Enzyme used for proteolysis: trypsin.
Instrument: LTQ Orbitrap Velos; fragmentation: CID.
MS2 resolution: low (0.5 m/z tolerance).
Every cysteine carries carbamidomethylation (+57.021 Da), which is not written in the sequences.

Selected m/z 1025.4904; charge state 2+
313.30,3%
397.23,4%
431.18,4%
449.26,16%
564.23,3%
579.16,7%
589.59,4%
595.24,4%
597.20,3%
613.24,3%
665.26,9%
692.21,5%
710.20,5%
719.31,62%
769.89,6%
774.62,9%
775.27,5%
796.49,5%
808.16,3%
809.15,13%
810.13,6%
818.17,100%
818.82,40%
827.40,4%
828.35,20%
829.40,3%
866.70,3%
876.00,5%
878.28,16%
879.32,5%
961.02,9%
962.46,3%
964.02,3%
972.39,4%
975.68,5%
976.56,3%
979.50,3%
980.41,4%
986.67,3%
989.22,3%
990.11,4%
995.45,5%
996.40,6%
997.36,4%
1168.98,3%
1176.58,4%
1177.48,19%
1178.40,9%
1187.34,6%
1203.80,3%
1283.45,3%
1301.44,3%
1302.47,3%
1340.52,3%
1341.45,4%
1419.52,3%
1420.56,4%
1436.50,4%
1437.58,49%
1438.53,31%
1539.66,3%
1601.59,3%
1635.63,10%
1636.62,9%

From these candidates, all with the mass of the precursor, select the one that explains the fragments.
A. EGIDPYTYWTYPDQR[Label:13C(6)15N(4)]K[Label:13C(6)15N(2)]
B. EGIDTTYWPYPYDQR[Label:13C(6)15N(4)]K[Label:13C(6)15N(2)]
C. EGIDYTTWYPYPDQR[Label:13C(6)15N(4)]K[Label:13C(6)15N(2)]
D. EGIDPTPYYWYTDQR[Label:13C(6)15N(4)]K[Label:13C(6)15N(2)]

The answer is EGIDPTPYYWYTDQR[Label:13C(6)15N(4)]K[Label:13C(6)15N(2)], option D. Per candidate, the matched b and y ions number 8 for A, 7 for B, 7 for C and 17 for D.

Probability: 99%
Identified fragments: 431.18 (y3-H2O) | 449.26 (y3) | 564.23 (y4) | 595.24 (b6-H2O) | 613.24 (b6) | 665.26 (y5) | 692.21 (b7-H2O) | 710.20 (b7) | 719.31 (y10++) | 769.89 (y11++) | 809.15 (y12-H2O++) | 818.17 (y12++) | 828.35 (y6) | 829.40 (y6 isotope) | 876.00 (y13++) | 961.02 (y15++) | 996.40 (y7-H2O) | 1177.48 (y8) | 1178.40 (y8 isotope) | 1340.52 (y9) | 1419.52 (y10-H2O) | 1420.56 (y10-NH3) | 1437.58 (y10) | 1438.53 (y10 isotope) | 1601.59 (b13) | 1635.63 (y12) | 1636.62 (y12 isotope)